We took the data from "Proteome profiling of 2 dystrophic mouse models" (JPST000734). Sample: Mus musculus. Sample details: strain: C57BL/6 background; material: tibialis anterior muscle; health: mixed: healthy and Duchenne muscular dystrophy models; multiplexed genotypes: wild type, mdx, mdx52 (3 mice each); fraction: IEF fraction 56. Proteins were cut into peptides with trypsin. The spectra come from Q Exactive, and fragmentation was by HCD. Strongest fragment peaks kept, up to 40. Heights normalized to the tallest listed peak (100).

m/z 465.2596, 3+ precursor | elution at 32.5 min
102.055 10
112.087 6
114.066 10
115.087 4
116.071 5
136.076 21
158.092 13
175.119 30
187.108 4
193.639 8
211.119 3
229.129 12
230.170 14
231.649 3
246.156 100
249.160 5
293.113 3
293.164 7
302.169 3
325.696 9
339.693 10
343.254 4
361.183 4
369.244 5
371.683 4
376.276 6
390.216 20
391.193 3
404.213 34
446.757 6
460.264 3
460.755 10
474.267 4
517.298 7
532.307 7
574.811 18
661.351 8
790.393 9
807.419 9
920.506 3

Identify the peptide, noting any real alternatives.
(+229.16)-RYEEILDAR
ID confidence: 0.99

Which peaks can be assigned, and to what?
y1 (175.119), y2 (246.156), y3 (361.183), y4 (474.267), b1++ (193.639), b3++ (339.693), b4 (807.419), b4++ (404.213), b5 (920.506), b5++ (460.755), b6++ (517.298), b7++ (574.811), y1-NH3 (158.092), y2-NH3 (229.129), b2-NH3 (532.307), b3-NH3 (661.351), b4-NH3 (790.393), internal YE (293.113), immonium E (102.055), immonium R-NH3 (112.087), immonium Y (136.076), cleaved tag (230.170)

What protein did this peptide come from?
Golgin subfamily A member 4 (Golga4, Q91VW5), residues 2069 to 2077.

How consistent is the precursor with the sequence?
theoretical_mz=465.2594; error=+0.4 ppm.

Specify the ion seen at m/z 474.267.
At m/z 474.267: y4, corresponding to the last 4 residues (LDAR), charge 1+.